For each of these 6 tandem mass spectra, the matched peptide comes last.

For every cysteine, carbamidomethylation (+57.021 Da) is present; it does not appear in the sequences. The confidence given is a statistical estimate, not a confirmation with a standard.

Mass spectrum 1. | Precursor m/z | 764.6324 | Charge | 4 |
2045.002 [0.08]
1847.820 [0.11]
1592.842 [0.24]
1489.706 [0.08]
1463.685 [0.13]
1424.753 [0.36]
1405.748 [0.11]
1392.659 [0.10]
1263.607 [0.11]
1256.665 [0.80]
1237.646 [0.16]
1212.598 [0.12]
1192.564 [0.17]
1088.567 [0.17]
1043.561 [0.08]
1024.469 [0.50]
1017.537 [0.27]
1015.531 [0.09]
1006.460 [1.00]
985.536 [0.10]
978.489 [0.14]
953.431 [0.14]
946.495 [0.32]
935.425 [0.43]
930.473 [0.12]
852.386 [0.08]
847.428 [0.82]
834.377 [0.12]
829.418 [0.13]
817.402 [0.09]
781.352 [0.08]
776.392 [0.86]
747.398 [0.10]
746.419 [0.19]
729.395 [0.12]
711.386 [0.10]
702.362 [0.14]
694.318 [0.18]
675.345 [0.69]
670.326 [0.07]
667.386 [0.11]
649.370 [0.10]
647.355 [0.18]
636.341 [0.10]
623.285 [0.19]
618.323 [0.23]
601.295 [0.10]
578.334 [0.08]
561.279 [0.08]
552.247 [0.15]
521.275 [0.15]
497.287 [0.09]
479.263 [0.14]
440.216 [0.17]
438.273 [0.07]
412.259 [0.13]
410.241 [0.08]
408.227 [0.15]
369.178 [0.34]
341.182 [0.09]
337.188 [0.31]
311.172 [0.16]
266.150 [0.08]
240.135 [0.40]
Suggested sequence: EDVHAAASATAPAAEAPAPAPAAAVATGGSEAVR (near certain, 99%)
Peak identities:
2045.002 [0.08] unknown
1847.820 [0.11] unknown
1592.842 [0.24] y18
1489.706 [0.08] unknown
1463.685 [0.13] b16
1424.753 [0.36] y16
1405.748 [0.11] unknown
1392.659 [0.10] b15
1263.607 [0.11] b14
1256.665 [0.80] y14
1237.646 [0.16] unknown
1212.598 [0.12] unknown
1192.564 [0.17] b13
1088.567 [0.17] y12
1043.561 [0.08] unknown
1024.469 [0.50] b11
1017.537 [0.27] y11
1015.531 [0.09] unknown
1006.460 [1.00] b11-H2O
985.536 [0.10] unknown
978.489 [0.14] unknown
953.431 [0.14] b10
946.495 [0.32] y10
935.425 [0.43] b10-H2O
930.473 [0.12] unknown
852.386 [0.08] b9
847.428 [0.82] y9
834.377 [0.12] b9-H2O
829.418 [0.13] y9-H2O
817.402 [0.09] unknown
781.352 [0.08] b8
776.392 [0.86] y8
747.398 [0.10] unknown
746.419 [0.19] unknown
729.395 [0.12] unknown
711.386 [0.10] unknown
702.362 [0.14] unknown
694.318 [0.18] b7
675.345 [0.69] y7
670.326 [0.07] unknown
667.386 [0.11] unknown
649.370 [0.10] unknown
647.355 [0.18] unknown
636.341 [0.10] unknown
623.285 [0.19] b6
618.323 [0.23] y6
601.295 [0.10] y6-NH3
578.334 [0.08] unknown
561.279 [0.08] unknown
552.247 [0.15] b5
521.275 [0.15] unknown
497.287 [0.09] unknown
479.263 [0.14] internal-PAPAAA
440.216 [0.17] internal-PAAEA
438.273 [0.07] unknown
412.259 [0.13] unknown
410.241 [0.08] internal-PAAAV
408.227 [0.15] internal-PAPAA
369.178 [0.34] internal-PAAE
341.182 [0.09] internal-ATAP
337.188 [0.31] internal-APAP
311.172 [0.16] internal-APAA
266.150 [0.08] internal-PAP
240.135 [0.40] internal-APA

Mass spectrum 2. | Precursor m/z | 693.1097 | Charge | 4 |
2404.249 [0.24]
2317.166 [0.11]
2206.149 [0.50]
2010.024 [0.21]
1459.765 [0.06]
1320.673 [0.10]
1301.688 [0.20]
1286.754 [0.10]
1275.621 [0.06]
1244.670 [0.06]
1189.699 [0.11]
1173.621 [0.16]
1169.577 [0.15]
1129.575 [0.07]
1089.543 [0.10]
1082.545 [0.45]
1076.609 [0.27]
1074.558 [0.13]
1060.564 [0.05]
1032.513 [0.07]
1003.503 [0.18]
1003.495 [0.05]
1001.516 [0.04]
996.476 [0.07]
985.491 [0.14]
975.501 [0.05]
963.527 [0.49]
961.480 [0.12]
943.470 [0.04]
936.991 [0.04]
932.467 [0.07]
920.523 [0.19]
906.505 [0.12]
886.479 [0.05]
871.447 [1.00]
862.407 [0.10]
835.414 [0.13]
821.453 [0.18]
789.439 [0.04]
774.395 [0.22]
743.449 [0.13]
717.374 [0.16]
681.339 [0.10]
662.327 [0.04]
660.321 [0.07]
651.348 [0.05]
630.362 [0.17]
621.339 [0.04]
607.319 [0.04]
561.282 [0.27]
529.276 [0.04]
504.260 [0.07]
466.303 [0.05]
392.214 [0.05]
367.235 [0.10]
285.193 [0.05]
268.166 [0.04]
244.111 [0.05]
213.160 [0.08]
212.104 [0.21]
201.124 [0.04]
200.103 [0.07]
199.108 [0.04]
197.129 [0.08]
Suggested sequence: IVGDVHPGVAEVAGWLSPNPGGVGPMTR (near certain, 99%)
Peak identities:
2404.249 [0.24] unknown
2317.166 [0.11] unknown
2206.149 [0.50] unknown
2010.024 [0.21] unknown
1459.765 [0.06] unknown
1320.673 [0.10] unknown
1301.688 [0.20] b14
1286.754 [0.10] unknown
1275.621 [0.06] unknown
1244.670 [0.06] b13
1189.699 [0.11] unknown
1173.621 [0.16] b12
1169.577 [0.15] y12
1129.575 [0.07] unknown
1089.543 [0.10] unknown
1082.545 [0.45] y11
1076.609 [0.27] unknown
1074.558 [0.13] b11
1060.564 [0.05] unknown
1032.513 [0.07] unknown
1003.503 [0.18] unknown
1003.495 [0.05] unknown
1001.516 [0.04] unknown
996.476 [0.07] unknown
985.491 [0.14] y10
975.501 [0.05] unknown
963.527 [0.49] unknown
961.480 [0.12] unknown
943.470 [0.04] unknown
936.991 [0.04] unknown
932.467 [0.07] unknown
920.523 [0.19] unknown
906.505 [0.12] unknown
886.479 [0.05] unknown
871.447 [1.00] y9
862.407 [0.10] unknown
835.414 [0.13] unknown
821.453 [0.18] unknown
789.439 [0.04] unknown
774.395 [0.22] y8
743.449 [0.13] unknown
717.374 [0.16] y7
681.339 [0.10] unknown
662.327 [0.04] unknown
660.321 [0.07] unknown
651.348 [0.05] b14^2+
630.362 [0.17] unknown
621.339 [0.04] b6
607.319 [0.04] unknown
561.282 [0.27] y5
529.276 [0.04] unknown
504.260 [0.07] y4
466.303 [0.05] unknown
392.214 [0.05] unknown
367.235 [0.10] unknown
285.193 [0.05] unknown
268.166 [0.04] unknown
244.111 [0.05] unknown
213.160 [0.08] b2
212.104 [0.21] internal-PGG
201.124 [0.04] unknown
200.103 [0.07] unknown
199.108 [0.04] unknown
197.129 [0.08] unknown

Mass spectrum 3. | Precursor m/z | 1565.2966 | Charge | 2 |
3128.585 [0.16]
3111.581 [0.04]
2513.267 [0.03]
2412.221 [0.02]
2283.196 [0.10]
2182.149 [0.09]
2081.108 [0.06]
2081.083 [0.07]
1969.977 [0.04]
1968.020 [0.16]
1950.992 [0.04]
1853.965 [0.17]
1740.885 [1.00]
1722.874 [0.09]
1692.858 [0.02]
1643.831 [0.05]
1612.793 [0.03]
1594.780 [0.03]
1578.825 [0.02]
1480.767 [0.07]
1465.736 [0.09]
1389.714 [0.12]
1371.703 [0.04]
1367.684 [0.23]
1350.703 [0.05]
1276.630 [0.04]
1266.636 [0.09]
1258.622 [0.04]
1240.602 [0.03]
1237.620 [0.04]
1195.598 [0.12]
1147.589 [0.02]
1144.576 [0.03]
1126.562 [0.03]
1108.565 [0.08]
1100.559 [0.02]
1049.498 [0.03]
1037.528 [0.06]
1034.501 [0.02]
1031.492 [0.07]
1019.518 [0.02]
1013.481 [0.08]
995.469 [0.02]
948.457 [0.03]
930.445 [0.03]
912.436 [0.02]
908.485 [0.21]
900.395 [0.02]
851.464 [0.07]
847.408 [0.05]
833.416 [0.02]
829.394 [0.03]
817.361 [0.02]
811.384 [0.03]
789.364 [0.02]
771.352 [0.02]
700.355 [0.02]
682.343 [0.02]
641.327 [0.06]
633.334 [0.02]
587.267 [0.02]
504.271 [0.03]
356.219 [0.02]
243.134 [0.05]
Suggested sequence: IELSSSTETTINLPYITASAEGPLHLDEK (near certain, 99%)
Peak identities:
3128.585 [0.16] unknown
3111.581 [0.04] unknown
2513.267 [0.03] y23
2412.221 [0.02] y22
2283.196 [0.10] y21
2182.149 [0.09] y20
2081.108 [0.06] unknown
2081.083 [0.07] y19
1969.977 [0.04] unknown
1968.020 [0.16] y18
1950.992 [0.04] y18-NH3
1853.965 [0.17] y17
1740.885 [1.00] y16
1722.874 [0.09] y16-H2O
1692.858 [0.02] unknown
1643.831 [0.05] y15
1612.793 [0.03] unknown
1594.780 [0.03] unknown
1578.825 [0.02] unknown
1480.767 [0.07] y14
1465.736 [0.09] unknown
1389.714 [0.12] b13
1371.703 [0.04] b13-H2O
1367.684 [0.23] y13
1350.703 [0.05] unknown
1276.630 [0.04] b12
1266.636 [0.09] y12
1258.622 [0.04] b12-H2O
1240.602 [0.03] unknown
1237.620 [0.04] unknown
1195.598 [0.12] y11
1147.589 [0.02] unknown
1144.576 [0.03] b11-H2O
1126.562 [0.03] unknown
1108.565 [0.08] y10
1100.559 [0.02] unknown
1049.498 [0.03] b10
1037.528 [0.06] y9
1034.501 [0.02] unknown
1031.492 [0.07] b10-H2O
1019.518 [0.02] y9-H2O
1013.481 [0.08] unknown
995.469 [0.02] unknown
948.457 [0.03] b9
930.445 [0.03] b9-H2O
912.436 [0.02] unknown
908.485 [0.21] y8
900.395 [0.02] unknown
851.464 [0.07] y7
847.408 [0.05] b8
833.416 [0.02] unknown
829.394 [0.03] b8-H2O
817.361 [0.02] unknown
811.384 [0.03] unknown
789.364 [0.02] unknown
771.352 [0.02] unknown
700.355 [0.02] b7-H2O
682.343 [0.02] unknown
641.327 [0.06] y5
633.334 [0.02] unknown
587.267 [0.02] unknown
504.271 [0.03] y4
356.219 [0.02] b3
243.134 [0.05] b2

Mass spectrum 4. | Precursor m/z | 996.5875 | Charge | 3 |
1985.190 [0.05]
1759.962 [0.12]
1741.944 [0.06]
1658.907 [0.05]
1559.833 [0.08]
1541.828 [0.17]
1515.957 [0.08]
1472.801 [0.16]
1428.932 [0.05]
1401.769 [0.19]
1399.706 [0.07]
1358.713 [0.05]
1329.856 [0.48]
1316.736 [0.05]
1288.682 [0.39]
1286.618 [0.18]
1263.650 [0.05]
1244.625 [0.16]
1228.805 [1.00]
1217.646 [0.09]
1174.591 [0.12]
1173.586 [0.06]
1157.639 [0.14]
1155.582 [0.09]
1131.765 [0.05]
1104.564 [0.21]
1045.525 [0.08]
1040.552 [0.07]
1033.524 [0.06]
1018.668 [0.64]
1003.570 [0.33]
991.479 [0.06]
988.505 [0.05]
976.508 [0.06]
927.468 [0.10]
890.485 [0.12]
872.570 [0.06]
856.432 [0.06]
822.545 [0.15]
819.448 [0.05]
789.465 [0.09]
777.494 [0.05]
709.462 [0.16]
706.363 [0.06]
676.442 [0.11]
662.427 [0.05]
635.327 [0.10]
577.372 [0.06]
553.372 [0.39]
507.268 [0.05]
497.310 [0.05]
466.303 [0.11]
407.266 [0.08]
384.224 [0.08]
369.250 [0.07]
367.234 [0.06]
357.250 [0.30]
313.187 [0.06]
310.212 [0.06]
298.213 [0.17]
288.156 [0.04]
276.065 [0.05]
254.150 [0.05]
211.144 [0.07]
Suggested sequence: AIIAGAGGAAHLPGMLASVTPLPVIGVPVPLK (near certain, 99%)
Peak identities:
1985.190 [0.05] y20
1759.962 [0.12] b20
1741.944 [0.06] b20-H2O
1658.907 [0.05] b19
1559.833 [0.08] b18
1541.828 [0.17] b18-H2O
1515.957 [0.08] y15
1472.801 [0.16] b17
1428.932 [0.05] y14
1401.769 [0.19] b16
1399.706 [0.07] unknown
1358.713 [0.05] unknown
1329.856 [0.48] y13
1316.736 [0.05] unknown
1288.682 [0.39] b15
1286.618 [0.18] unknown
1263.650 [0.05] unknown
1244.625 [0.16] unknown
1228.805 [1.00] y12
1217.646 [0.09] unknown
1174.591 [0.12] unknown
1173.586 [0.06] unknown
1157.639 [0.14] b14
1155.582 [0.09] unknown
1131.765 [0.05] unknown
1104.564 [0.21] unknown
1045.525 [0.08] unknown
1040.552 [0.07] unknown
1033.524 [0.06] unknown
1018.668 [0.64] y10
1003.570 [0.33] b12
991.479 [0.06] unknown
988.505 [0.05] unknown
976.508 [0.06] unknown
927.468 [0.10] unknown
890.485 [0.12] b11
872.570 [0.06] unknown
856.432 [0.06] unknown
822.545 [0.15] y8
819.448 [0.05] unknown
789.465 [0.09] unknown
777.494 [0.05] unknown
709.462 [0.16] y7
706.363 [0.06] unknown
676.442 [0.11] unknown
662.427 [0.05] unknown
635.327 [0.10] unknown
577.372 [0.06] internal-PLPVIG
553.372 [0.39] y5
507.268 [0.05] unknown
497.310 [0.05] b6
466.303 [0.11] internal-PVIGV
407.266 [0.08] internal-PLPV
384.224 [0.08] unknown
369.250 [0.07] b4
367.234 [0.06] internal-PVIG
357.250 [0.30] y3
313.187 [0.06] internal-IAGA
310.212 [0.06] internal-LPV
298.213 [0.17] b3
288.156 [0.04] internal-SVT
276.065 [0.05] unknown
254.150 [0.05] internal-GVP
211.144 [0.07] internal-LP

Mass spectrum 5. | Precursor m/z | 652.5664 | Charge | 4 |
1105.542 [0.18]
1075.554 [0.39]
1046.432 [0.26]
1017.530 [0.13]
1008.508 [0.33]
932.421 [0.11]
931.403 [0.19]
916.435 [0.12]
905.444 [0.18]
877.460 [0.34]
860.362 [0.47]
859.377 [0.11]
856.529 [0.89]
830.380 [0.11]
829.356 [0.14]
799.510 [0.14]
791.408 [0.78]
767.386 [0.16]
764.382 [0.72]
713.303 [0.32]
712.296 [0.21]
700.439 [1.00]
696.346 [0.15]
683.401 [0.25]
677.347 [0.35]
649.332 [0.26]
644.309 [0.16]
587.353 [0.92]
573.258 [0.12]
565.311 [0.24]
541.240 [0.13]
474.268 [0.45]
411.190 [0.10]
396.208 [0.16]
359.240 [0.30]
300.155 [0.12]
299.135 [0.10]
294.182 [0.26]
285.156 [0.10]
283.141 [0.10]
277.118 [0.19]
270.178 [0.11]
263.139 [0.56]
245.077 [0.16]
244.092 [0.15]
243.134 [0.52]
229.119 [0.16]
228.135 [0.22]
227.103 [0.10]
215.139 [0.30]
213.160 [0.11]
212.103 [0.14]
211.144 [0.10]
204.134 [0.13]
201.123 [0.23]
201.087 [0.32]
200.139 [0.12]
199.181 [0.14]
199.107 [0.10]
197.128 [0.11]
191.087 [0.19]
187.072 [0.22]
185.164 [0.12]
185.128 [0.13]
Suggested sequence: AEASDVANAVIDGTDAVMLSGETSVGK (very likely, 90%)
Peak identities:
1105.542 [0.18] unknown
1075.554 [0.39] unknown
1046.432 [0.26] unknown
1017.530 [0.13] unknown
1008.508 [0.33] y10
932.421 [0.11] unknown
931.403 [0.19] unknown
916.435 [0.12] unknown
905.444 [0.18] unknown
877.460 [0.34] y9
860.362 [0.47] unknown
859.377 [0.11] unknown
856.529 [0.89] unknown
830.380 [0.11] unknown
829.356 [0.14] b9
799.510 [0.14] unknown
791.408 [0.78] unknown
767.386 [0.16] unknown
764.382 [0.72] y8
713.303 [0.32] unknown
712.296 [0.21] unknown
700.439 [1.00] unknown
696.346 [0.15] unknown
683.401 [0.25] unknown
677.347 [0.35] y7
649.332 [0.26] unknown
644.309 [0.16] unknown
587.353 [0.92] unknown
573.258 [0.12] b6
565.311 [0.24] unknown
541.240 [0.13] unknown
474.268 [0.45] unknown
411.190 [0.10] unknown
396.208 [0.16] unknown
359.240 [0.30] unknown
300.155 [0.12] unknown
299.135 [0.10] unknown
294.182 [0.26] unknown
285.156 [0.10] unknown
283.141 [0.10] unknown
277.118 [0.19] unknown
270.178 [0.11] unknown
263.139 [0.56] unknown
245.077 [0.16] unknown
244.092 [0.15] unknown
243.134 [0.52] unknown
229.119 [0.16] unknown
228.135 [0.22] unknown
227.103 [0.10] unknown
215.139 [0.30] unknown
213.160 [0.11] unknown
212.103 [0.14] unknown
211.144 [0.10] unknown
204.134 [0.13] y2
201.123 [0.23] unknown
201.087 [0.32] b2
200.139 [0.12] unknown
199.181 [0.14] unknown
199.107 [0.10] unknown
197.128 [0.11] unknown
191.087 [0.19] unknown
187.072 [0.22] unknown
185.164 [0.12] unknown
185.128 [0.13] unknown

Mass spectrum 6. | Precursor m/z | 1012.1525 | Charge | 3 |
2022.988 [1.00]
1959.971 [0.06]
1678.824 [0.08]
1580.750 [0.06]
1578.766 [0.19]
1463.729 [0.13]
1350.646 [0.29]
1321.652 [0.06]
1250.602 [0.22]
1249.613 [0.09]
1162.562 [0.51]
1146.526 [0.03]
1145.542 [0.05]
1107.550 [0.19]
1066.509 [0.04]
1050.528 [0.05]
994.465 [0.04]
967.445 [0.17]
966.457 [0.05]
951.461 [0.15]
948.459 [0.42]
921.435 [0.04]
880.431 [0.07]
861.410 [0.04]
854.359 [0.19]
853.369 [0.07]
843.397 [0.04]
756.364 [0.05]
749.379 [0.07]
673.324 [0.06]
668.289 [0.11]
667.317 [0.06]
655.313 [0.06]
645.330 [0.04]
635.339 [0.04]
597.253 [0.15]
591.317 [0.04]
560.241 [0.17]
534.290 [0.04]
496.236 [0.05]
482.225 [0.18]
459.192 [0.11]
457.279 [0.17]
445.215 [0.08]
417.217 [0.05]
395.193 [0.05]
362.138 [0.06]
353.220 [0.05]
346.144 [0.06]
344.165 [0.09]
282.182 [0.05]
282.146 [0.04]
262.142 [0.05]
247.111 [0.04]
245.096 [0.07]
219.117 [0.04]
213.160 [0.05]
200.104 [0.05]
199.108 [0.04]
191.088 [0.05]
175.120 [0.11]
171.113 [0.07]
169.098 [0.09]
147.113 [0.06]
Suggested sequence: LVAM(+15.99)TGDGTNDAPALAQADVGVAMNTGTSAAK (very likely, 90%)
Peak identities:
2022.988 [1.00] unknown
1959.971 [0.06] unknown
1678.824 [0.08] unknown
1580.750 [0.06] unknown
1578.766 [0.19] unknown
1463.729 [0.13] unknown
1350.646 [0.29] unknown
1321.652 [0.06] y14
1250.602 [0.22] unknown
1249.613 [0.09] unknown
1162.562 [0.51] unknown
1146.526 [0.03] unknown
1145.542 [0.05] unknown
1107.550 [0.19] y12
1066.509 [0.04] unknown
1050.528 [0.05] y11
994.465 [0.04] unknown
967.445 [0.17] unknown
966.457 [0.05] unknown
951.461 [0.15] y10
948.459 [0.42] unknown
921.435 [0.04] unknown
880.431 [0.07] y9
861.410 [0.04] unknown
854.359 [0.19] unknown
853.369 [0.07] unknown
843.397 [0.04] unknown
756.364 [0.05] unknown
749.379 [0.07] y8
673.324 [0.06] unknown
668.289 [0.11] unknown
667.317 [0.06] unknown
655.313 [0.06] unknown
645.330 [0.04] unknown
635.339 [0.04] y7
597.253 [0.15] unknown
591.317 [0.04] unknown
560.241 [0.17] unknown
534.290 [0.04] y6
496.236 [0.05] unknown
482.225 [0.18] unknown
459.192 [0.11] unknown
457.279 [0.17] unknown
445.215 [0.08] unknown
417.217 [0.05] unknown
395.193 [0.05] unknown
362.138 [0.06] unknown
353.220 [0.05] unknown
346.144 [0.06] unknown
344.165 [0.09] unknown
282.182 [0.05] unknown
282.146 [0.04] unknown
262.142 [0.05] unknown
247.111 [0.04] unknown
245.096 [0.07] unknown
219.117 [0.04] unknown
213.160 [0.05] b2
200.104 [0.05] unknown
199.108 [0.04] unknown
191.088 [0.05] unknown
175.120 [0.11] unknown
171.113 [0.07] unknown
169.098 [0.09] unknown
147.113 [0.06] y1

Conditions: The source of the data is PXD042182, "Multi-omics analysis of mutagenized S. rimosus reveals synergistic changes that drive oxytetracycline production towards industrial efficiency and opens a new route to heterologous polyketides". The sample was prepared from Streptomyces rimosus subsp. rimosus. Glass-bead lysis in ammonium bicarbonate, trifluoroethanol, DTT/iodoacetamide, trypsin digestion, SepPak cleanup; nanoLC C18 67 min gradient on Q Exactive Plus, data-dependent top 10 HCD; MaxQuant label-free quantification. Digestion protease: trypsin. Processing: isotope clusters collapsed and converted to charge 1; other peaks left as measured.